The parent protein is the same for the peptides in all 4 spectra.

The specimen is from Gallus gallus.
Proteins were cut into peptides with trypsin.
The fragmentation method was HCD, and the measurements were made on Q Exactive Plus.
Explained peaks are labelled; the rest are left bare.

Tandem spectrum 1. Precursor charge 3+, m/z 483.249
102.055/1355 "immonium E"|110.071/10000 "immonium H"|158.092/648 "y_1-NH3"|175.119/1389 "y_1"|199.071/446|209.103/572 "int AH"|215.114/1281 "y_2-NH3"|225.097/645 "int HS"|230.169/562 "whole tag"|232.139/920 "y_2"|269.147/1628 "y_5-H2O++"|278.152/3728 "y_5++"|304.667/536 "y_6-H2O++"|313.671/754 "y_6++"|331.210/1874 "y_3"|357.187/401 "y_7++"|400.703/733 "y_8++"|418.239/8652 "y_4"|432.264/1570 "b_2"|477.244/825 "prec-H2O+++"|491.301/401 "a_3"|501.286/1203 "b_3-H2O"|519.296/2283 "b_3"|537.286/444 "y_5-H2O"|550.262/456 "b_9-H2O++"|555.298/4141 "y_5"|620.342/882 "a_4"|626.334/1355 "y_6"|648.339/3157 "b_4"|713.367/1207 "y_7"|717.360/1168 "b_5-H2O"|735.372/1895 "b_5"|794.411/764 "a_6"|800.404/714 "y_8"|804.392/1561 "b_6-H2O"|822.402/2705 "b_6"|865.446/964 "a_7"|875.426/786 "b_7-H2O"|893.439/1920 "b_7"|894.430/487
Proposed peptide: [TMT6plex]-TTSESSAHSVGR
How sure: confident, 99%

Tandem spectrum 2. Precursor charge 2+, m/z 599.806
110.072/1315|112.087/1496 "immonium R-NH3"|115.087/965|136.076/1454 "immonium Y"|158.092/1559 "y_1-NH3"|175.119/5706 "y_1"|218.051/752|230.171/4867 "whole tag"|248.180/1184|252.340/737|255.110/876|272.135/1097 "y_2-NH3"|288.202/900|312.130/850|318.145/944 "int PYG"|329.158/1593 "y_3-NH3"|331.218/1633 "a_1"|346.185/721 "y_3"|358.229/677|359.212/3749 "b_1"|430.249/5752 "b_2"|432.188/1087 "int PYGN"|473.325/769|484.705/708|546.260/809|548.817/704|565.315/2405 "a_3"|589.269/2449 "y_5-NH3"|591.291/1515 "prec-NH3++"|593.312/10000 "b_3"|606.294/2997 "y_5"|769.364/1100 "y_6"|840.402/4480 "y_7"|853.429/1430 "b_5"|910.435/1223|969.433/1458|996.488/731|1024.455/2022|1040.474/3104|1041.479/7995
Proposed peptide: [TMT6plex]-EAYPYGNR
How sure: confident, 99%

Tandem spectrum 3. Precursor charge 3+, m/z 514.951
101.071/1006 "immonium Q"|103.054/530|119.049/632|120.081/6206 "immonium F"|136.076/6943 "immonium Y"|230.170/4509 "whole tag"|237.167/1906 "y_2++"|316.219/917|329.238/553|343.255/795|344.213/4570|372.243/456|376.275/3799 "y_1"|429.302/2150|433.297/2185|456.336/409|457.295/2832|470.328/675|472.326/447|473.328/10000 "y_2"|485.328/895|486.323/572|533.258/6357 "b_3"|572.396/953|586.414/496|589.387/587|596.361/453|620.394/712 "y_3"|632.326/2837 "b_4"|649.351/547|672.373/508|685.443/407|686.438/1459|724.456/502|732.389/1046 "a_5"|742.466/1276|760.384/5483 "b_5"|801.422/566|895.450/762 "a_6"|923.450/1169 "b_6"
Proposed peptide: [TMT6plex]-GMDVQYFPK[TMT6plex]
How sure: confident, 99%

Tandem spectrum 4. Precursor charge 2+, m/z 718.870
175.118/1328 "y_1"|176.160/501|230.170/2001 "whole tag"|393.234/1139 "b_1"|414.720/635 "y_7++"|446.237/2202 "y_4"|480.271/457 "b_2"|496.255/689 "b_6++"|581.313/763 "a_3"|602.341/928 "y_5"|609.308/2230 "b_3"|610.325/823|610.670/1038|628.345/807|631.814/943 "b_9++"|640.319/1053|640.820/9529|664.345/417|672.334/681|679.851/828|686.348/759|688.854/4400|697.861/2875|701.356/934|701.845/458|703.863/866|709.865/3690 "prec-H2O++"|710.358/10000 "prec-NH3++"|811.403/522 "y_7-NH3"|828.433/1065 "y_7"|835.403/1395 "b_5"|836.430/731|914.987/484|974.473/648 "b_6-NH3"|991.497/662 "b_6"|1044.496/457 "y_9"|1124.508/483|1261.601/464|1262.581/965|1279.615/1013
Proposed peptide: [TMT6plex]-YSEPERPSSR
How sure: confident, 99%

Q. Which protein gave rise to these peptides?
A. Protein transport protein sec16 (SEC16A, A0A8V1A7G0).